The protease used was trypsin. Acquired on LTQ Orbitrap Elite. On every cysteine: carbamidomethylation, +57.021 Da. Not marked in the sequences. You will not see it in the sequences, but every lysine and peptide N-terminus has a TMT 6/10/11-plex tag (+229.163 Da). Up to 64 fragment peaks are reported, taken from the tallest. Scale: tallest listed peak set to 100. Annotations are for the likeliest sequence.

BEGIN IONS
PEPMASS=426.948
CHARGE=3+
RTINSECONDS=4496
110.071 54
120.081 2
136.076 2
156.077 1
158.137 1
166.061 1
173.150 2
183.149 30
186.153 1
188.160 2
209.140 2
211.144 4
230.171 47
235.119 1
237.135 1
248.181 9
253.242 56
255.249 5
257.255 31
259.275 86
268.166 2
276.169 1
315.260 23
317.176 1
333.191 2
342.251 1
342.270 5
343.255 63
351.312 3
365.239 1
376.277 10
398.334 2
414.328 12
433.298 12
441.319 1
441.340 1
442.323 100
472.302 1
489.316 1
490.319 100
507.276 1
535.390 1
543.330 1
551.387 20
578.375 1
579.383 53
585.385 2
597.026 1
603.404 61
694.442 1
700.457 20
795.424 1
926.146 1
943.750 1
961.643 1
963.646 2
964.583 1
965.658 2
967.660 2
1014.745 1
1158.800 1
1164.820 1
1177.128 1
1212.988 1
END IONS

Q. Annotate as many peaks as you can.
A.
| m/z | ion |
|---|---|
| 376.277 | y1 +K |
| 433.298 | y2 +G |
| 490.319 | y3 +G |
| 603.404 | y4 +L |
| 700.457 | y5 +P |
| 343.255 | b1 +I |
| 442.323 | b2 +V |
| 579.383 | b3 +H |
| 315.260 | a1 |
| 414.328 | a2 |
| 551.387 | a3 |
| 183.149 | internal-PL-CO |
| 209.140 | internal-VH-CO |
| 211.144 | internal-PL |
| 235.119 | internal-HP |
| 237.135 | internal-VH |
| 268.166 | internal-PLG |
| 110.071 | immonium H |
| 230.171 | intact tag |

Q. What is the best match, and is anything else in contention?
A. IVHPLGGK
How sure: 99%

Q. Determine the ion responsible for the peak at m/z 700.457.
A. For m/z 700.457, the assignment is y5: the last 5 residues (PLGGK), charge 1+.

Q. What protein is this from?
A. Alpha-D-galactose-binding lectin (B3EWR1), residues 99 to 106.

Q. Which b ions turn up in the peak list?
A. b1, b2 and b3.